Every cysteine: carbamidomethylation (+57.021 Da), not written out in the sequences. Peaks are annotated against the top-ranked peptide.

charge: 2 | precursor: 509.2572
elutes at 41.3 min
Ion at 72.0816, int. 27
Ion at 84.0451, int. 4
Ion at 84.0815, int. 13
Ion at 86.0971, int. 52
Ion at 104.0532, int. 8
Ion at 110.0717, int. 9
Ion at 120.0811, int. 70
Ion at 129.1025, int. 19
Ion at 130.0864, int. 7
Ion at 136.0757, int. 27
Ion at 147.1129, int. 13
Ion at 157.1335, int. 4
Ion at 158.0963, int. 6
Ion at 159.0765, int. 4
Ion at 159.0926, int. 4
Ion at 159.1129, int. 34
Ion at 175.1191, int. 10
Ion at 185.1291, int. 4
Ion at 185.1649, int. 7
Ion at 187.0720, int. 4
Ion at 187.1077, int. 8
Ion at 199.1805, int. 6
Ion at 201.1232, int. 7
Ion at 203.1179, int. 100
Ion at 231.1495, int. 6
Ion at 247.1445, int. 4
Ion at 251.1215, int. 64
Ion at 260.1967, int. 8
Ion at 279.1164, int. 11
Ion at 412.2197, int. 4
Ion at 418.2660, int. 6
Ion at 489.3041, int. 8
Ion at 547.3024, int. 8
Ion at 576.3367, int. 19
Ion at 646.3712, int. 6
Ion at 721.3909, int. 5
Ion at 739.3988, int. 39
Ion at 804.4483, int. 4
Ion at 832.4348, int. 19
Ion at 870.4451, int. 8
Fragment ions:
147.11 y1
260.20 y2
418.27 y4
489.30 y5
576.34 y6
739.40 y7
870.45 y8
279.12 b2
129.10 y1-H2O
130.09 y1-NH3
201.12 y4-NH3 2+
721.39 y7-H2O
251.12 a2
159.08 int. SA
84.08 immonium K-NH3
86.10 immonium L/I
104.05 immonium M
120.08 immonium F
136.08 immonium Y
Sequence: FMYSAGTLK (prob. 0.99)
PTMs: none
Formula: C47H72N10O13S
Monoisotopic mass: 1016.5001 Da
Bonds covered: 7 of 8
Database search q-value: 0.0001
Organism: Myxococcus xanthus
Measured neutral mass: 1016.500 Da

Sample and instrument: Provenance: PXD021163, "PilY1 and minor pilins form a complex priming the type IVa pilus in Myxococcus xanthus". Sample from Myxococcus xanthus DK 1622. Sample details: strain: DK1622 derivative. The proteins underwent trypsin digestion. Instrument: Q Exactive.